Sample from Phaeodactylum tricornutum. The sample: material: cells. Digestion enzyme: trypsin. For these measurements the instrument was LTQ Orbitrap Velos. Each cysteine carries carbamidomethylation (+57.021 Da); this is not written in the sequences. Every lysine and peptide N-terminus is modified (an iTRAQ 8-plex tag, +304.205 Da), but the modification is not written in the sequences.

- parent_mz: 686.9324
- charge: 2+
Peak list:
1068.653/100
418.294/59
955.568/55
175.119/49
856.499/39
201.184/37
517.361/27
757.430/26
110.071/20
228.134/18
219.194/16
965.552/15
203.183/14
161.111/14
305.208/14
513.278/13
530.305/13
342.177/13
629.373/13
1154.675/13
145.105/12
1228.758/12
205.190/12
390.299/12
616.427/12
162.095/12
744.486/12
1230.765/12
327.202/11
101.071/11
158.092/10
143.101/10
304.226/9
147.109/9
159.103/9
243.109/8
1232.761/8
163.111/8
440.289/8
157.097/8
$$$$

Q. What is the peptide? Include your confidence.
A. LVVQVNQIR
P(correct): 99%
Next best: none close

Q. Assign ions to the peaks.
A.
| m/z | ion |
|---|---|
| 101.07 | immonium Q |
| 158.09 | y1-NH3+ |
| 175.12 | y1+ |
| 228.13 | internal-VQ |
| 243.11 | internal-NQ |
| 327.20 | internal-VVQ |
| 342.18 | internal-QVN |
| 390.30 | a1+ |
| 418.29 | b1+ |
| 513.28 | y4-NH3+ |
| 517.36 | b2+ |
| 530.31 | y4+ |
| 616.43 | b3+ |
| 629.37 | y5+ |
| 744.49 | b4+ |
| 757.43 | y6+ |
| 856.50 | y7+ |
| 955.57 | y8+ |

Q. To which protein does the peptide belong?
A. Uncharacterized protein (PTTT1_LOCUS51496, A0A8J9SGS2), residues 115 to 123.